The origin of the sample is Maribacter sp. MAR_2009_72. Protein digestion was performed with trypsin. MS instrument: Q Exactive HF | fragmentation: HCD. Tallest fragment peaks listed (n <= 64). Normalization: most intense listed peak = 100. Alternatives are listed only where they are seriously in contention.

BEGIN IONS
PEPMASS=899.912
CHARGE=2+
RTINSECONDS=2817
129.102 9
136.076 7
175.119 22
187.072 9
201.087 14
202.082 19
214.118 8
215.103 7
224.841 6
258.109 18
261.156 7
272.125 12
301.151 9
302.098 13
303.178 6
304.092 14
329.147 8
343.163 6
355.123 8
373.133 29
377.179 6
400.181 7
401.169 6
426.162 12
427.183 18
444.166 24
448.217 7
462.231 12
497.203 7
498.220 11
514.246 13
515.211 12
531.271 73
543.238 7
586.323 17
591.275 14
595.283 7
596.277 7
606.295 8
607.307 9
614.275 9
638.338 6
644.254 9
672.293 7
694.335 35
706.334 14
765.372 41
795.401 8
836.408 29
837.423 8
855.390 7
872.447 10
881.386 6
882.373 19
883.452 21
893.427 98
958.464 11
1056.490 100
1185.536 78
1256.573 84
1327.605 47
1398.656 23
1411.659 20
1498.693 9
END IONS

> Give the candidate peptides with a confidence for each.
VDGEAAAEYGAAYPMGAR
Confidence: fairly high, 90%
Could also be: none

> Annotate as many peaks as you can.
136.076: imm Y; 175.119: y1; 187.072: int. GE; 201.087: int. EA; 214.118: int. AAA; 215.103: b2; 258.109: int. GEA; 272.125: b3; 302.098: int. DGE; 303.178: y3; 329.147: int. GEAA; 343.163: int. EAAA; 373.133: int. DGEA; 401.169: b4; 514.246: y5-NH3; 531.271: y5; 543.238: b6; 614.275: b7; 694.335: y6; 765.372: y7; 836.408: y8; 893.427: y9; 1056.490: y10; 1185.536: y11; 1256.573: y12; 1327.605: y13; 1398.656: y14

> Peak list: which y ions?
y1, y3, y5, y6, y7, y8, y9, y10, y11, y12, y13 and y14.